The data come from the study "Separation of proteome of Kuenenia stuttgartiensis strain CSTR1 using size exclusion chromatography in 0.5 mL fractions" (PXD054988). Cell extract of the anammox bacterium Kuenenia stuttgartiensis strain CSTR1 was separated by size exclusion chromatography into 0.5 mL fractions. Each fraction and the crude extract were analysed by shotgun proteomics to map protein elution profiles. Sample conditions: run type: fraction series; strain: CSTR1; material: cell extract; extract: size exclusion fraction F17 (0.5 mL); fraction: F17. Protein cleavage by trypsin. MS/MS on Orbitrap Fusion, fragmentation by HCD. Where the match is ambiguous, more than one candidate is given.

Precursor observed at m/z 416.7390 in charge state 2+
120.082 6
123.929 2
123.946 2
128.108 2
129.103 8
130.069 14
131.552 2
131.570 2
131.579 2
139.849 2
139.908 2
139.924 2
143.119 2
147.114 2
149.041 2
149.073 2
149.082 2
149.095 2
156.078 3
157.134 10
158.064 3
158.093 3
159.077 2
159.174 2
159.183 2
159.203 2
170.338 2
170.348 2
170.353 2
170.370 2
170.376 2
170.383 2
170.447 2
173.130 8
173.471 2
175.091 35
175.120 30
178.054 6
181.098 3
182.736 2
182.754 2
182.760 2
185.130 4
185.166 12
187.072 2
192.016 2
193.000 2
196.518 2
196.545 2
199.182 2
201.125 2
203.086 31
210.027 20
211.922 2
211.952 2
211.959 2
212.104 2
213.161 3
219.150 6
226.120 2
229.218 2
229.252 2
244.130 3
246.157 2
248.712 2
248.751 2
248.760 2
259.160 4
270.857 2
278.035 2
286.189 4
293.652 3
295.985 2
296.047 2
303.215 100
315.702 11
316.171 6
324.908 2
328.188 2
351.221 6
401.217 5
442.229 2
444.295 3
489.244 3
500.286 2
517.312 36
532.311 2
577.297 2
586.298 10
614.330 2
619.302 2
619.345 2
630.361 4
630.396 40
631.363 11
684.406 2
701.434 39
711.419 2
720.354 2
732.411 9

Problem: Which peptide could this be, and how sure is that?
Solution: MAIVDKR
Probability correct: 0.95

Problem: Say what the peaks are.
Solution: 303.215 is y2 | 630.396 is y5 | 701.434 is y6 | 517.312 is y4 | 175.091 is a2 | 203.086 is b2 | 175.120 is y1 | 185.166 is internal IV-CO | 315.702 is y5++ | 157.134 is internal AI-CO | 316.171 is b3 | 351.221 is y6++ | 401.217 is y3-NH3 | 185.130 is internal AI | 259.160 is y4++ | 286.189 is y2-NH3 | 213.161 is internal IV | 244.130 is internal DK | 158.093 is y1-NH3 | 328.188 is internal IVD | 500.286 is y4-NH3 | 684.406 is y6-NH3